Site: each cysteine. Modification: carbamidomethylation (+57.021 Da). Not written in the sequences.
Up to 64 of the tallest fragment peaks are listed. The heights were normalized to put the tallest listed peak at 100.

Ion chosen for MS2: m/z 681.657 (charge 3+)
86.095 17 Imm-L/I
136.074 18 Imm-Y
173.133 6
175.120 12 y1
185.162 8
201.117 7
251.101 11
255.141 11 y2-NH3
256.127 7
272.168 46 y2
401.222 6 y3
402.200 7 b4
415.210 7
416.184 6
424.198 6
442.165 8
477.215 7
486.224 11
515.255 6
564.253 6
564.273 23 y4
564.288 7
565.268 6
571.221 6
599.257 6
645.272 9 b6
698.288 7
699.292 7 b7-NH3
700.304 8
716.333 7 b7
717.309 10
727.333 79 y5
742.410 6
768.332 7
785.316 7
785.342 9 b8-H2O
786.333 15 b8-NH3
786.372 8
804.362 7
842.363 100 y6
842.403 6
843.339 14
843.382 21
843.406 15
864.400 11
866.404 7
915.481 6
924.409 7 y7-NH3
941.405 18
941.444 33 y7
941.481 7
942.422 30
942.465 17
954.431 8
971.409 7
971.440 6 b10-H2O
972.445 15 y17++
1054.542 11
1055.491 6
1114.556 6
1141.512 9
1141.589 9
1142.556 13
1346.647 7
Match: VSNTQDASVSIVDYYEPR, 99%
Modifications: none | Formula: C88H135N23O33 | Share of listed intensity explained: 51% | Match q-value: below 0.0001 | From protein: CD109 antigen (CD109, Q6YHK3) | Protein positions: 1371-1388 | Taxon: Homo sapiens | Measured neutral mass: 2041.949 Da | Order not shown by the fragments: S2-T4, Q5-D6, S8-I11

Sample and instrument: The sample under study is from Homo sapiens. Protease: trypsin. MS instrument: TripleTOF 5600.